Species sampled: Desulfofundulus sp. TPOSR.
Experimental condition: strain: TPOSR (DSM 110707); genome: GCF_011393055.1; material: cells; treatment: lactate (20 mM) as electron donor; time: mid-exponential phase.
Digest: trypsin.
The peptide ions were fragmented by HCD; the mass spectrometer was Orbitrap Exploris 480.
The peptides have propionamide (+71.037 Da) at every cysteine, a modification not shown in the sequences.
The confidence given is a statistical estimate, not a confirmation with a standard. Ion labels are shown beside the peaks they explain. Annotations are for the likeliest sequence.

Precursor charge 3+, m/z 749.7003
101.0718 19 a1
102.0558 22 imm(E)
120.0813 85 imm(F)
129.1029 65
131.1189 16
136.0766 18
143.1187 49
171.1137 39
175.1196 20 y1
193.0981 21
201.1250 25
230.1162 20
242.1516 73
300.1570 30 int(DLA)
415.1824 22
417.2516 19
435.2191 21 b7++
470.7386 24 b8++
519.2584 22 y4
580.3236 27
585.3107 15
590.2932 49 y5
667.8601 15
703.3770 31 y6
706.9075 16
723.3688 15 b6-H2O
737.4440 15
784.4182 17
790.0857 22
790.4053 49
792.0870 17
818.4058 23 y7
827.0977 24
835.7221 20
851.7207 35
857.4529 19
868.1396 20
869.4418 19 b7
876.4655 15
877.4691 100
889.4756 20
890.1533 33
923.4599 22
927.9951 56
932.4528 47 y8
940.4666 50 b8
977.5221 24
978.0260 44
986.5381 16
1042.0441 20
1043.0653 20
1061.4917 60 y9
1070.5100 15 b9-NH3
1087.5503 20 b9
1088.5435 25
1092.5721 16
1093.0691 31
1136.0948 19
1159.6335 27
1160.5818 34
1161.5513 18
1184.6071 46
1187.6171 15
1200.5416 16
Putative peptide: QHFQSIQAFVENDLAETNR
Probability: 99%
Competing matches: none in contention
PTMs: none; Theoretical neutral mass: 2246.0716 Da; Mass error: +3.3 ppm; Explained intensity: 31%; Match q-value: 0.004; Precursor neutral mass: 2246.079 Da; Peptide ends: one end was not made by the enzyme; Residues the ladder does not order: Q1-Q7, E16-N18